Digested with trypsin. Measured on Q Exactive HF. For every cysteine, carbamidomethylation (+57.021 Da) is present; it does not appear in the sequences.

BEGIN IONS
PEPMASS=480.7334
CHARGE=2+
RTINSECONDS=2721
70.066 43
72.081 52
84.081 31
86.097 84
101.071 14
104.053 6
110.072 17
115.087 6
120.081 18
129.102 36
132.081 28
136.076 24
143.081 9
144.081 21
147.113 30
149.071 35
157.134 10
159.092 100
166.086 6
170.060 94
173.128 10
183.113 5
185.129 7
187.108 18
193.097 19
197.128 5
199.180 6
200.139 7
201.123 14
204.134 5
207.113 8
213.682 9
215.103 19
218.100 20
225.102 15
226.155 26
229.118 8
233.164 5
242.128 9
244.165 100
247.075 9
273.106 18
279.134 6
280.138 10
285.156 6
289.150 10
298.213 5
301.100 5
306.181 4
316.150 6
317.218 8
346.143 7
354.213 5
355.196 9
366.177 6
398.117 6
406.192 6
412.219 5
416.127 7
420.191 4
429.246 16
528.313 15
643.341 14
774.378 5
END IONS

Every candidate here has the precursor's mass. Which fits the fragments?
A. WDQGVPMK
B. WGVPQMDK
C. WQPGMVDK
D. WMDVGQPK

Option: D; peptide: WMDVGQPK. b and y ions matched: 2 for A, 2 for B, 2 for C and 6 for D.

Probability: 99%
Peak labels: 70.066 [Imm-P], 72.081 [Imm-V], 84.081 [Imm-K-NH3], 101.071 [Imm-Q], 104.053 [Imm-M], 129.102 [y1-H2O], 147.113 [y1], 159.092 [Imm-W], 226.155 [y2-H2O], 244.165 [y2], 285.156 [int. VGQ], 346.143 [int. MDV], 354.213 [y3-H2O], 355.196 [y3-NH3], 412.219 [y4-NH3], 429.246 [y4], 528.313 [y5], 643.341 [y6], 774.378 [y7]